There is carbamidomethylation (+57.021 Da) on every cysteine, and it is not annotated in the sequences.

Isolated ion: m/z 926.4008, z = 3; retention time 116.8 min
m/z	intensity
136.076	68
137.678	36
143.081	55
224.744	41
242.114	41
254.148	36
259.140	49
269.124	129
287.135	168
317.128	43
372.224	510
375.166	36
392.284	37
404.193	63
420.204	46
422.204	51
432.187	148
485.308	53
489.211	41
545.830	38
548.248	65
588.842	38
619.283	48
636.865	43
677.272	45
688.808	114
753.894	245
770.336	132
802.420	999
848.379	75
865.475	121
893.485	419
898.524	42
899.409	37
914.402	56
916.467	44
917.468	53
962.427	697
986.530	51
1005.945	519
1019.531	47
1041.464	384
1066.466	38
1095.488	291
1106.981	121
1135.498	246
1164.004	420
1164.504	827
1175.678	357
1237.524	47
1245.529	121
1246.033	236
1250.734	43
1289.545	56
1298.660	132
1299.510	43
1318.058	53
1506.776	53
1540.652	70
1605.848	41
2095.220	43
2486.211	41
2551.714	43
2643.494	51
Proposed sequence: AAGSYGGMASPMGVYSGHPEQYSAGMGR via the M+1 peak, 90%
Modified residues: none
Elemental formula: C117H174N34O39S3
Calculated monoisotopic mass: 2775.1840 Da
Share of listed intensity explained: 55%
Backbone bonds with an ion: 13 of 27
Species: Homo sapiens
Observed mass: 2776.181 Da (M+1 peak)
Ion assignments:
136.08  immonium Y
143.08  b2
259.14  a4
269.12  b4-H2O
287.14  b4
317.13  int(GGMA)
420.20  y4
432.19  b5-H2O
489.21  b6-H2O
548.25  y10²⁺
677.27  b8-H2O
688.81  y13²⁺
770.34  y14²⁺
848.38  y16²⁺
962.43  y18²⁺
1005.95  y19²⁺
1041.46  y20²⁺
1095.49  y10
1106.98  y21²⁺
1135.50  y22²⁺
1164.00  y23²⁺
1164.50  y23²⁺ isotope
1237.52  b14
1245.53  y24²⁺
1246.03  y24²⁺ isotope

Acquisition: The sample material stems from Homo sapiens. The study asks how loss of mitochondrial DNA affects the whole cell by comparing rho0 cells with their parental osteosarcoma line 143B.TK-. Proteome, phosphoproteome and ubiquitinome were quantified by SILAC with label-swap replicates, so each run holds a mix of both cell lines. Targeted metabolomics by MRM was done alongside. Proteolysis: trypsin. The data were collected using HCD fragmentation.